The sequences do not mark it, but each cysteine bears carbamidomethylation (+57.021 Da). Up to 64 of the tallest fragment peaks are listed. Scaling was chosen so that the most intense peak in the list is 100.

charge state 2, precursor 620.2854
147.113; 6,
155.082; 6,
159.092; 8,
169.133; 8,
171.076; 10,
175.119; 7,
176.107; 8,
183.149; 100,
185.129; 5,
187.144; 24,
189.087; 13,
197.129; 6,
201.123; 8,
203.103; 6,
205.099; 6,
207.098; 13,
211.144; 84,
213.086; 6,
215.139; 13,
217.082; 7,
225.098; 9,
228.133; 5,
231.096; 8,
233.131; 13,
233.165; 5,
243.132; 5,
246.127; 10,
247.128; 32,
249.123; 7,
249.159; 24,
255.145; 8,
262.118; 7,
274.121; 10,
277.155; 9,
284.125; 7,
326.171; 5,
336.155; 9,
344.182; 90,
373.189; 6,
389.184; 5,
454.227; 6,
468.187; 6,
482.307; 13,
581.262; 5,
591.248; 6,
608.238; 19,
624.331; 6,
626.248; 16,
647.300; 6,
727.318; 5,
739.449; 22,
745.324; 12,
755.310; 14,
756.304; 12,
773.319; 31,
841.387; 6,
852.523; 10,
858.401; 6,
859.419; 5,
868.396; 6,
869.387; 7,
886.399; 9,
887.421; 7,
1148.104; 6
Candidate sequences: {"HSNEGTFLFTS": "firm, 99%"}
PTMs: none | Mass error: -0.4 ppm | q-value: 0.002 | From protein: S-adenosylmethionine synthase (MMYC01_209380, A0A175VQG1) | Position in protein: 22-32 | Observed mass: 1238.556 Da | Peptide ends: one end was not made by the enzyme | Order taken from the database: H1-S2, N3-E4, G5-T6, T10-S11
Peak labels:
m/z 773.319: b7
m/z 608.238: b6-H2O
m/z 626.248: b6
m/z 755.310: b7-H2O
m/z 207.098: y2
m/z 189.087: y2-H2O
m/z 756.304: b7-NH3
m/z 745.324: a7
m/z 886.399: b8
m/z 336.155: y3-H2O
m/z 225.098: b2
m/z 869.387: b8-NH3
m/z 868.396: b8-H2O
m/z 468.187: b4

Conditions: Derived from Madurella mycetomatis. Sample conditions: strain: MM55; material: mycelia; treatment: iron limitation; time: 7 days; medium: iron-deplete yeast nitrogen base with glucose and glutamine, pH 6.5; extract: SDS lysate, FASP tryptic digest. The proteins were cleaved with trypsin. Acquisition: HCD on Q Exactive.